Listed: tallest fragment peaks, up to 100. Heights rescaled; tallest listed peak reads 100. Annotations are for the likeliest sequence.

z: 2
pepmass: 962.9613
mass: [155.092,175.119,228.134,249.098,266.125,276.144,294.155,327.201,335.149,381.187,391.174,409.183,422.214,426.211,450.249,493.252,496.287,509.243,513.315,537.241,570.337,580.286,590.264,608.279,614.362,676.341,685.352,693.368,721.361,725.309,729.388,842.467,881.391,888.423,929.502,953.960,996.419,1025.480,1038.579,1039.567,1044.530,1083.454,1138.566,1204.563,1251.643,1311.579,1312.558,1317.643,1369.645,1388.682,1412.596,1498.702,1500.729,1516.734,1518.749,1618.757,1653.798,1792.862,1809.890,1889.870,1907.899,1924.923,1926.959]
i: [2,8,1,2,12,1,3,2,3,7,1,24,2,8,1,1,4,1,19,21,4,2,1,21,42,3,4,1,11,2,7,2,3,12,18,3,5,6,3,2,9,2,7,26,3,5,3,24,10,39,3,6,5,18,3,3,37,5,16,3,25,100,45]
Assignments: 175.119 -> y1; 513.315 -> y5; 614.362 -> y6; 729.388 -> y7; 842.467 -> y8; 929.502 -> y9; 1044.530 -> y10; 1204.563 -> y11; 1317.643 -> y12; 1388.682 -> y13; 1516.734 -> y14; 1653.798 -> y15; 1809.890 -> y17; 409.183 -> b4; 537.241 -> b5; 608.279 -> b6; 721.361 -> b7; 881.391 -> b8; 996.419 -> b9; 1083.454 -> b10; 1412.596 -> b13; 496.287 -> y5-NH3; 1792.862 -> y17-NH3; 391.174 -> b4-H2O; 590.264 -> b6-H2O; 381.187 -> a4; 509.243 -> a5; 580.286 -> a6; 693.368 -> a7; 953.960 -> parent-H2O(2+); 1924.923 -> parent; 266.125 -> HQ internal; 294.155 -> GVH internal; 422.214 -> GVHQ internal
Candidate peptides:
  DGVHQALC[Carbamidomethyl]DSIDTPGALR: very strong, 99%
Elemental formula: C79H129N25O29S
Calculated mass: 1923.9109 Da
Error: -1.5 ppm
From protein: Cysteine--tRNA ligase, cytoplasmic (NEMVEDRAFT_v1g159064, A7RID2)
Position in protein: 484-501
Species: Nematostella vectensis
Precursor neutral mass: 1923.908 Da

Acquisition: Sample origin: Nematostella vectensis. Cleaved with trypsin. MS instrument: Q Exactive. The software merged each recognised isotope cluster into one peak at charge 1.